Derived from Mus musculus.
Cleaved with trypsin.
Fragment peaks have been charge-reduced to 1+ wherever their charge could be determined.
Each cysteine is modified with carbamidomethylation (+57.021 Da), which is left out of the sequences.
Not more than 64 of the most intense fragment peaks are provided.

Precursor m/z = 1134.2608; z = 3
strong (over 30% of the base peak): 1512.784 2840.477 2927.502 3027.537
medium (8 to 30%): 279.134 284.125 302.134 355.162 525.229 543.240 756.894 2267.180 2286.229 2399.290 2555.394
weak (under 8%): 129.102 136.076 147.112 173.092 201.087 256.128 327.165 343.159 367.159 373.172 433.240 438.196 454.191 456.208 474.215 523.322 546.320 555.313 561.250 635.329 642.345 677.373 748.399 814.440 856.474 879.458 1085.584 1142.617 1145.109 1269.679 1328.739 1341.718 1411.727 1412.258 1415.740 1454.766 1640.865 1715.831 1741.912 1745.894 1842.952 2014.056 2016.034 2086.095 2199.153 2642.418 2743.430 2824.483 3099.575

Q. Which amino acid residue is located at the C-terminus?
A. Lysine (K)

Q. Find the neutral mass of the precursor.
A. Multiplying (m/z − 1.00728) by 3 gives a neutral mass of 3399.761 Da.

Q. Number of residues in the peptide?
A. It has 37 residues.

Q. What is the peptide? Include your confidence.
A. AETATSPTSGVISLAATTTKPPGSGQVAAAMIGSAAK - 99%

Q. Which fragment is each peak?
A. 2840.477: y31 | 1512.784: y17 | 2927.502: y32 | 2286.229: y25 | 756.894: y17²⁺ | 2399.290: y26 | 2267.180: b25-NH3 | 543.240: b6-H2O | 2555.394: y28 | 284.125: b3-H2O | 302.134: b3 | 355.162: b4-H2O | 201.087: b2 | 2086.095: y23 | 173.092: a2 | 1415.740: y16 | 1640.865: y18 | 2642.418: y29 | 433.240: y5 | 129.102: y1-H2O | 456.208: b5-H2O | 2743.430: y30 | 1269.679: y28-NH3²⁺ | 555.313: internal-PTSGVI | 748.399: y8 | 373.172: b4 | 561.250: b6 | 1741.912: y19 | 1412.258: y31-NH3²⁺ | 474.215: b5 | 1842.952: y20 | 546.320: y6 | 343.159: internal-PTSG | 2199.153: y24 | 3099.575: y34 | 147.112: y1 | 677.373: y7

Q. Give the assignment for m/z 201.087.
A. The peak at m/z 201.087 is assigned to b2, which represents the first 2 residues (AE), charge 1+.

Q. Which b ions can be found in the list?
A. b2, b3, b4, b5 and b6.

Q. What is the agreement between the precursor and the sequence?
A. From the calculated m/z, 1134.2591, an error of +1.5 ppm follows.